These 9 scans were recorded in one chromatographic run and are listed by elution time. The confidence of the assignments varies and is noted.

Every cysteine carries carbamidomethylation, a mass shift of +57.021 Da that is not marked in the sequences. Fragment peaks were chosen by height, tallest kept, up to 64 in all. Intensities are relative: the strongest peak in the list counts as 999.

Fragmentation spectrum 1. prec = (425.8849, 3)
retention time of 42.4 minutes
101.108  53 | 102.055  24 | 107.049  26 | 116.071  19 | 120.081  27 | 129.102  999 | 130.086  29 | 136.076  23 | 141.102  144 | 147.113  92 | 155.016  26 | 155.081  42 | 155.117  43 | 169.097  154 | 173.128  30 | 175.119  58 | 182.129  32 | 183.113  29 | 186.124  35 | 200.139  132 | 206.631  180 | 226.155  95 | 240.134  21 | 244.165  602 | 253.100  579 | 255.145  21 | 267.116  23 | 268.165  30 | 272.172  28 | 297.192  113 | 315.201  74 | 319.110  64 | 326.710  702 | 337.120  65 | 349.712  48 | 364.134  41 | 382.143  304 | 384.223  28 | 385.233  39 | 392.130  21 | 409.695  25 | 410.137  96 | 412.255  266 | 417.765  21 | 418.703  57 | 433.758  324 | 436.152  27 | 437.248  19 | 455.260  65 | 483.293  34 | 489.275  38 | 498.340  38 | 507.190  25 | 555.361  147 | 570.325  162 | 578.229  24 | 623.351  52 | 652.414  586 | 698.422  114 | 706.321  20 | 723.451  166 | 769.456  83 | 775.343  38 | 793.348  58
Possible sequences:
- MPEPTKSAPAPK with a sodium ion in place of a proton (+21.982 Da) (unlocalised) (prob. 0.90)
Species: Homo sapiens
Fragment matches: 101.11 (imm. K), 129.10 (y1-H2O), 130.09 (y1-NH3), 147.11 (y1), 206.63 (y4^2+), 226.16 (y2-H2O), 240.13 (internal APA), 244.17 (y2), 297.19 (y3-H2O), 315.20 (y3), 349.71 (y7^2+), 384.22 (internal KSAP), 412.26 (y4), 483.29 (y5), 570.33 (y6), 578.23 (b5), 698.42 (y7), 706.32 (b6), 775.34 (b7-H2O), 793.35 (b7)

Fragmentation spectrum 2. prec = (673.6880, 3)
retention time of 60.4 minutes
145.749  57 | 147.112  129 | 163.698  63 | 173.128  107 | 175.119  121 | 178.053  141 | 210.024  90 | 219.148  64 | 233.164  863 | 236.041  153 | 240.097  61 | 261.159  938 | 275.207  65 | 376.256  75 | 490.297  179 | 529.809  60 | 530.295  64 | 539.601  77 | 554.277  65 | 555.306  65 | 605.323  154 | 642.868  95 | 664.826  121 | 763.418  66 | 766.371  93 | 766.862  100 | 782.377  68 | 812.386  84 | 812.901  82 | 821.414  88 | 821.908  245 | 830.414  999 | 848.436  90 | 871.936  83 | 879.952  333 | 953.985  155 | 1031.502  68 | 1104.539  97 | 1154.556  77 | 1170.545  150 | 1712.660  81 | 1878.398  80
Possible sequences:
- IFVPARNNMQSGVN[+0.9840]NTKK (prob. 0.95)
Theoretical neutral mass: 2018.0367 Da
Residues the ladder does not order: I1-F2, P4-N8, M9-V13
Fragment matches: 147.11 (y1), 233.16 (a2), 261.16 (b2), 275.21 (y2), 376.26 (y3), 490.30 (y4), 554.28 (y10^2+), 605.32 (y5), 821.41 (y15-H2O^2+), 821.91 (y15-NH3^2+), 830.41 (y15^2+), 879.95 (y16^2+)

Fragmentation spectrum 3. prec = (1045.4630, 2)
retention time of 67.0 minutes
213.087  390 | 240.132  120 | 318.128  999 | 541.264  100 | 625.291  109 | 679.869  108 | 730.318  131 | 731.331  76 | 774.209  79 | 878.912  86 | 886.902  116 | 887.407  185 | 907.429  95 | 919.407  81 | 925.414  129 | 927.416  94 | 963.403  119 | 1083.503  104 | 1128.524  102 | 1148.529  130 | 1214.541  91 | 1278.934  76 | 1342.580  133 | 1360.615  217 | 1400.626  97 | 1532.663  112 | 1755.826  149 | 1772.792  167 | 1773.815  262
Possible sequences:
- EKDSVMSAN[+0.9840]GKPDPDTVPDS (prob. 0.85)
Theoretical neutral mass: 2088.9157 Da
Species: Homo sapiens
Residues the ladder does not order: E1-M6, S7-N9, G10-K11, P12-D13, P14-V17, P18-S20
Fragment matches: 213.09 (internal PD), 240.13 (b2-H2O), 318.13 (y3), 541.26 (b5-H2O), 730.32 (y7), 886.90 (b17^2+), 887.41 (b17^2+ isotope), 963.40 (b9), 1148.53 (b11), 1342.58 (b13-H2O), 1360.62 (b13), 1400.63 (y14), 1772.79 (b17)

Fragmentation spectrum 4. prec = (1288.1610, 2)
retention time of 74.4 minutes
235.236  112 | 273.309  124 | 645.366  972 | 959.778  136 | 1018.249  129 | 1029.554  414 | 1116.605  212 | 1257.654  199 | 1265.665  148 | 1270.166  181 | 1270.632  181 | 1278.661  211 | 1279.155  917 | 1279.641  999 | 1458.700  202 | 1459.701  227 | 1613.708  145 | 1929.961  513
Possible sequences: no confident match

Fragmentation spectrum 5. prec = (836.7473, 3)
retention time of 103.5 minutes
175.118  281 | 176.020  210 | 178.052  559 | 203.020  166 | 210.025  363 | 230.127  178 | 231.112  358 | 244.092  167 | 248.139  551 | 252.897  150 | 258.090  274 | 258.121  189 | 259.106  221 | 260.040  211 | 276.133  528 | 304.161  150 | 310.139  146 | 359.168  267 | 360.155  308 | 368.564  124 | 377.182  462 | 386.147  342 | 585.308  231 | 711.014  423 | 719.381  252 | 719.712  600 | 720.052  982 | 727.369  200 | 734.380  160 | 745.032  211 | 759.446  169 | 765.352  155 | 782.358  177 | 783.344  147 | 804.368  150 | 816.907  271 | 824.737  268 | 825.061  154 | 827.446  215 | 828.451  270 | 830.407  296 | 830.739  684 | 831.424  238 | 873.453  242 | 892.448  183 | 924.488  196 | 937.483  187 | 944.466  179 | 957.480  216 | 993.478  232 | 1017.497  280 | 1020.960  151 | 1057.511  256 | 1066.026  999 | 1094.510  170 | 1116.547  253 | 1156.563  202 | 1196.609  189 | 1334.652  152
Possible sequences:
- QFTPCQLLADHANSPNKKFYQ picked at isotope +1 (prob. 0.99)
Theoretical neutral mass: 2506.2063 Da
Species: Homo sapiens
Residues the ladder does not order: Q1-F2, L8-H11, A12-S14, N16-K17, K18-F19, Y20-Q21
Fragment matches: 248.14 (a2), 258.09 (internal PC), 258.12 (b2-H2O), 259.11 (b2-NH3), 276.13 (b2), 310.14 (y2), 359.17 (b3-H2O), 360.16 (b3-NH3), 377.18 (b3), 386.15 (internal PCQ), 585.31 (y4), 711.01 (y18^3+), 816.91 (y14^2+), 827.45 (y6), 828.45 (y6 isotope), 830.41 (precursor-H2O^3+), 830.74 (precursor-NH3^3+), 873.45 (y15^2+), 924.49 (y7), 937.48 (y16^2+), 1017.50 (y17^2+), 1057.51 (y18-NH3^2+), 1066.03 (y18^2+), 1116.55 (y19^2+), 1196.61 (y10)

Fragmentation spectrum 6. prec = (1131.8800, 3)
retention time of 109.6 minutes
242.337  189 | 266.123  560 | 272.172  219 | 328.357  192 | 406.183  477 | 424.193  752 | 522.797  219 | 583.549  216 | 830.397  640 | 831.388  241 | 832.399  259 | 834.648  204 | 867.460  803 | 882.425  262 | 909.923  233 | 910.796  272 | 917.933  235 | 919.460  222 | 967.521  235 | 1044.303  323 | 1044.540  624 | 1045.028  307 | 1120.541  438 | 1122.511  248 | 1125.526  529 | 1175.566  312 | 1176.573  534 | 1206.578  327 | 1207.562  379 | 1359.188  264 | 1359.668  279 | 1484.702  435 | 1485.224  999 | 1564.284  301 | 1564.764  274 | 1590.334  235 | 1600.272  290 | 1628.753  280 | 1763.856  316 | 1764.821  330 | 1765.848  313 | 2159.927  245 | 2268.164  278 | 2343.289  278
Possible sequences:
- GHASAPYFGKEEPSVAPSSTGKTFQPGSWMPR picked at isotope +2 (prob. 0.90)
Theoretical neutral mass: 3390.6092 Da
Species: Homo sapiens
Residues the ladder does not order: G1-A3, S4-A5, P6-F8, G9-V15, P17-K22, T23-Q25, P26-M30, P31-R32
Fragment matches: 266.12 (b3), 272.17 (y2), 406.18 (b5-H2O), 424.19 (b5), 830.40 (y7), 831.39 (b8), 882.43 (y16^2+), 917.93 (y17^2+), 1125.53 (precursor-NH3^3+), 1206.58 (y10), 1484.70 (y27^2+), 1600.27 (b31-H2O^2+), 1628.75 (b16), 1763.86 (y16)

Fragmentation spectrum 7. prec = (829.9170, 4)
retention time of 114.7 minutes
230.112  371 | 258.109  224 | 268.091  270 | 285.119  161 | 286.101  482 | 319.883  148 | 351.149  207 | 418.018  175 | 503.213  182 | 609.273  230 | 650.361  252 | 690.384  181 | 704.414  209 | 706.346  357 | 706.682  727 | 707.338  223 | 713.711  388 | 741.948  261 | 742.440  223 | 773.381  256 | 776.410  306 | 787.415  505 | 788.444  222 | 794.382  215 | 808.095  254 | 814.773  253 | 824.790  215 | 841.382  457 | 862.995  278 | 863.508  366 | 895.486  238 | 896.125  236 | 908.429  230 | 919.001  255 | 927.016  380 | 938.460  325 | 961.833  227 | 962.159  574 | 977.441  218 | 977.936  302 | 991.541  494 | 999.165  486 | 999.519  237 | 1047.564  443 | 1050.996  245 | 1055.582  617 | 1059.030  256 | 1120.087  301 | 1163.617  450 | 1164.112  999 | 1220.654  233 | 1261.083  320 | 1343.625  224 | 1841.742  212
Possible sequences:
- DSTQAEEDLSEQEQNQLNVLKKHGYVVGR picked at isotope +2 (prob. 0.90)
Theoretical neutral mass: 3313.6175 Da
Species: Homo sapiens
Residues the ladder does not order: D1-Q4, E6-L9, N15-Q16, L17-K22, G24-R29
Fragment matches: 286.10 (b3-H2O), 503.21 (b5), 650.36 (y6), 741.95 (y13^2+), 787.42 (y7), 863.00 (y15^2+), 927.02 (y16^2+), 961.83 (y25^3+), 991.54 (y17^2+), 1055.58 (y18^2+), 1120.09 (y19^2+), 1163.62 (y20^2+), 1164.11 (y20^2+ isotope)

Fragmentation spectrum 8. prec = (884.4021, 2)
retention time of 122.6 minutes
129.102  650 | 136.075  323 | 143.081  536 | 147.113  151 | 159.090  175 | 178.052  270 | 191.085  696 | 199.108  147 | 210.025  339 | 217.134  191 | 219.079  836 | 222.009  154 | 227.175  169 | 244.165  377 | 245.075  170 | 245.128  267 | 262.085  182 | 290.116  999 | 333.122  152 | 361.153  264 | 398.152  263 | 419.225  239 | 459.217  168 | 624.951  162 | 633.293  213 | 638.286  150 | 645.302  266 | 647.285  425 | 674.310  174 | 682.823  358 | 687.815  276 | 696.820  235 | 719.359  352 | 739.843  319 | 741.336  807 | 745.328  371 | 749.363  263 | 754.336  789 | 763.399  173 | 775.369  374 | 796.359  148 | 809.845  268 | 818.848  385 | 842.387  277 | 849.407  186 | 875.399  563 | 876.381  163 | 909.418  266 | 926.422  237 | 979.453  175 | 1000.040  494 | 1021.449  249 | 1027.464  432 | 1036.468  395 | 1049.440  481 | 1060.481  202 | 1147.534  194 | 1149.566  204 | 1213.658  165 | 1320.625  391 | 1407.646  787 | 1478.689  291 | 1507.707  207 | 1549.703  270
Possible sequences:
- SMAASGNLGHTPFVDEL with a sodium ion in place of a proton (+21.982 Da); the site is not settled (prob. 0.90)
Species: Homo sapiens
Fragment matches: 143.08 (internal AA), 191.09 (a2), 199.11 (internal TP), 217.13 (internal PF-CO), 219.08 (b2), 245.13 (internal PF), 290.12 (b3), 361.15 (b4), 398.15 (y3), 739.84 (y14^2+), 741.34 (y6), 745.33 (b15-H2O^2+), 754.34 (b15^2+), 775.37 (y15^2+), 809.85 (b16-H2O^2+), 818.85 (b16^2+), 842.39 (y7), 875.40 (precursor-H2O^2+), 926.42 (b10), 979.45 (y8), 1027.46 (b11), 1036.47 (y9), 1149.57 (y10), 1320.63 (y12), 1407.65 (y13), 1478.69 (y14), 1549.70 (y15)

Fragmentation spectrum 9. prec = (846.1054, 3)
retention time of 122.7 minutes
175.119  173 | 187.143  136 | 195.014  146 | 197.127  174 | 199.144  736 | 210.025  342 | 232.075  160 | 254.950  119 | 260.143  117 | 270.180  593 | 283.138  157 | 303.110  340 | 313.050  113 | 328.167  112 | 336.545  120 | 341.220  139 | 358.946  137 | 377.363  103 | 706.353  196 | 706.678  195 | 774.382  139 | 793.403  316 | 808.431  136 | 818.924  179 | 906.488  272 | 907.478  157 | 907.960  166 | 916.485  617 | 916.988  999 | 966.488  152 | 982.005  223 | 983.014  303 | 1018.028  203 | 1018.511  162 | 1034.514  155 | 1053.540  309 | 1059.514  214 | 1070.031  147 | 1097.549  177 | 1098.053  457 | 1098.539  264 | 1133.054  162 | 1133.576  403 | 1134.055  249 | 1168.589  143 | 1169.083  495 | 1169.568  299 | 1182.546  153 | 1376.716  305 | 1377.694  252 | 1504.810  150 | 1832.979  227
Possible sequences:
- VVAACAMPVMKGWNILTNSEKSK picked at isotope +2 (prob. 0.90)
Theoretical neutral mass: 2533.2855 Da
Residues the ladder does not order: C5-A6, P8-M10, G12-I15, T17-K23
Fragment matches: 199.14 (b2), 270.18 (b3), 303.11 (internal AAC), 328.17 (internal MPV), 341.22 (b4), 793.40 (y7), 906.49 (y8), 907.48 (y16-H2O^2+), 907.96 (y16-NH3^2+), 916.49 (y16^2+), 916.99 (y16^2+ isotope), 982.01 (y17^2+), 1097.55 (y19^2+), 1098.05 (y19^2+ isotope), 1133.05 (y20^2+), 1168.59 (y21^2+), 1169.08 (y21^2+ isotope), 1376.72 (y12), 1504.81 (y13)

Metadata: Species listed for the study: Homo sapiens and Mus musculus. Protein cleavage by trypsin. Recorded on Q Exactive.